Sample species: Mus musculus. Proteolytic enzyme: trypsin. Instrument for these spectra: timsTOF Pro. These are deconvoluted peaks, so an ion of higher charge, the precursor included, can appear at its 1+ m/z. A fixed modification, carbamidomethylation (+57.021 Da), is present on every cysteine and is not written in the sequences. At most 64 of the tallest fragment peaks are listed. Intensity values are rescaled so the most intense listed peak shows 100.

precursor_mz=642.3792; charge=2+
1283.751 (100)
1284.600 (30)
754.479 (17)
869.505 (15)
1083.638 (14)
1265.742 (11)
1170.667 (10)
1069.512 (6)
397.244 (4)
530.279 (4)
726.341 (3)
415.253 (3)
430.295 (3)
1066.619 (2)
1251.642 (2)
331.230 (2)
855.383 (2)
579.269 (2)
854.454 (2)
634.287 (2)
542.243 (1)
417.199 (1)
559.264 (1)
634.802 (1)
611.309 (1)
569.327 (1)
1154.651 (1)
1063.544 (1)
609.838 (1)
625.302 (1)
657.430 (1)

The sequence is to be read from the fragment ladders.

Precursor record: m/z 642.3792 | charge 2+ | neutral mass 1282.744 Da.

The y ladder begins at 19.018 (water plus a proton) and is read from the C-terminus:
y? 331.230: +312.212 = a gap consistent with R + R
y? 430.295: +99.065 = V
y? 657.430: +227.135 = a gap that may be A + R, or L/I + N, or Q + V (this step gives no order)
y? 754.479: +97.049 = P
y? 869.505: +115.026 = D
y? 1083.638: +214.133 = a gap that may be L/I + T (this step gives no order)
y? 1170.667: +87.029 = S
Going from the last y ion to the whole peptide (MH+): 113.08 = L/I

b ladder, read from the N-terminal end, beginning with a proton (1.007):
b? 415.253: +414.246 = a stretch of undetermined residues
b? 530.279: +115.026 = D
b? 854.454: +324.175 = a stretch of undetermined residues
b? 1066.619: +212.165 = a gap that may be L/I + V (this step gives no order)
From the final b ion to the whole peptide (MH+ minus water): 199.12 = a gap that may be A + K (this step gives no order)

Across the two ladders, b 1066.619 to the complement of y 331.230: 113.09 = L/I

So far the sequence reads LS<gap 214.133>DP<gap 227.135>VL<gap 199.12>, with masses in place of the unread parts. L = Leu or Ile.

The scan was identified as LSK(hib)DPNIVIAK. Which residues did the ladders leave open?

Gap 214.133 -> K(hib) (214.132)
Gap 227.135 -> NI (227.127)
Gap 199.12 -> AK (199.132)
Peptide mass: 1282.750 Da (calculated).

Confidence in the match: probable
Peak labels:
331.230 → y3
397.244 → b3-H2O
415.253 → b3
417.199 → internal-SK(hib)D
430.295 → y4
530.279 → b4
569.327 → b10++
657.430 → y6
754.479 → y7
854.454 → b7
869.505 → y8
1066.619 → b9
1083.638 → y9
1170.667 → y10
1283.751 → prec